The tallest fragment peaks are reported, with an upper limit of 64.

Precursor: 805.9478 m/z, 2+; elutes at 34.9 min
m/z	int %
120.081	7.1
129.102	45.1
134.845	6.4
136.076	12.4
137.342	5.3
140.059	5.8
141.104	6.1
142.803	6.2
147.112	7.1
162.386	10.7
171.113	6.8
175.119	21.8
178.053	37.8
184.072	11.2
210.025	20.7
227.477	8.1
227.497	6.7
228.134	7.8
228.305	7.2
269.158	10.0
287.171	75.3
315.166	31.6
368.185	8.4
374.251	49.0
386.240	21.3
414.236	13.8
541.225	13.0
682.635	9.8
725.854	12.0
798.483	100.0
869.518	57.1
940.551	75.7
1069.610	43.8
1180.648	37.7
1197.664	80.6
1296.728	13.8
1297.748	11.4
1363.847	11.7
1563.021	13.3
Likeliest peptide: GSGLVQEAAPLVDKAR
How sure: near certain
PTMs: none
Residues whose order the peaks leave open: G1-L4, P10-D13, K14-A15
Assigned peaks:
  175.119 y1 +R
  374.251 y3 +KA
  798.483 y7
  869.518 y8 +A
  940.551 y9 +A
  1069.610 y10 +E
  1197.664 y11 +Q
  1296.728 y12 +V
  315.166 b4
  414.236 b5 +V
  184.072 b3-H2O
  287.171 a4
  386.240 a5
  171.113 internal GL
  228.134 internal VQ

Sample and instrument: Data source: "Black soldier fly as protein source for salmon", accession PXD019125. Sampled organism(s): Salmo salar. Skin mucus soluble protein (20 µg in PBS, pH 8 with ammonium bicarbonate) digested with trypsin overnight; nanoLC (Ultimate 3000) coupled to Q Exactive LC-MS/MS; MaxQuant label-free (MaxLFQ) quantification against salmon proteome. Experimental condition: material: skin mucus; time: 7 weeks of feeding. Digested with trypsin. For these measurements the instrument was Q Exactive and fragmentation was done by HCD.